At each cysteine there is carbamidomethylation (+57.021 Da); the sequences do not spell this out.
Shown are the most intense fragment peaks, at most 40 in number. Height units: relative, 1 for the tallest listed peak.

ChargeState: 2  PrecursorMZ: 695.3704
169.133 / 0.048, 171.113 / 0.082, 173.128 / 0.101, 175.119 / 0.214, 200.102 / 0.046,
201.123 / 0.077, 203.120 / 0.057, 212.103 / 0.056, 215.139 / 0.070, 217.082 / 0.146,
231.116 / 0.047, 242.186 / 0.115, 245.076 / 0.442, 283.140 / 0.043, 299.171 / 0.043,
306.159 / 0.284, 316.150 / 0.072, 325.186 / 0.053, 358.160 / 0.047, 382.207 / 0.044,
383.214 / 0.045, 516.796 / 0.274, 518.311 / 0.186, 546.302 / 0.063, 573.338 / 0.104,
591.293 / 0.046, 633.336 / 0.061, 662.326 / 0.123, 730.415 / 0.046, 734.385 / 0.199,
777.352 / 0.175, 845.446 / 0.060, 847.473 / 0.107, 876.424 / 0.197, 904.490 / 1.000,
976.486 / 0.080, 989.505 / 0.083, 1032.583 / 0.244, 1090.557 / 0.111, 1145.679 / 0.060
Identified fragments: 175.12 y1 | 306.16 y2 | 518.31 y4 | 633.34 y5 | 734.39 y6 | 847.47 y7 | 904.49 y8 | 1032.58 y9 | 516.80 y9++ | 1145.68 y10 | 573.34 y10++ | 245.08 b2 | 358.16 b3 | 217.08 a2 | 171.11 internal GL | 215.14 internal LT | 242.19 internal LK | 316.15 internal TDV
Candidate: DELKGLTDVLMR - 99%
Molecular formula: C59H104N16O20S | Mass error: -5.1 ppm | Intensity explained: 69% | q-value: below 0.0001 | Protein's organism: Ruegeria pomeroyi | Observed mass: 1388.726 Da

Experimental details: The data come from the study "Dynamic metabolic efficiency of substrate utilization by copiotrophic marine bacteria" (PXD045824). Species in the dataset: Alteromonas macleodii and Ruegeria pomeroyi DSS-3. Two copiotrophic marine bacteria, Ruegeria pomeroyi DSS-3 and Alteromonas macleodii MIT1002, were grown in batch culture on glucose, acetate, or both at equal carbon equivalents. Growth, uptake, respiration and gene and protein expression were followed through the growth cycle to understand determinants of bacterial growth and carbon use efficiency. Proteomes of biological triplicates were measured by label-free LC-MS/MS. Conditions of this sample: strain: DSS-3; material: cells; medium: acetate. Digested with trypsin. The spectra were recorded on Orbitrap Fusion.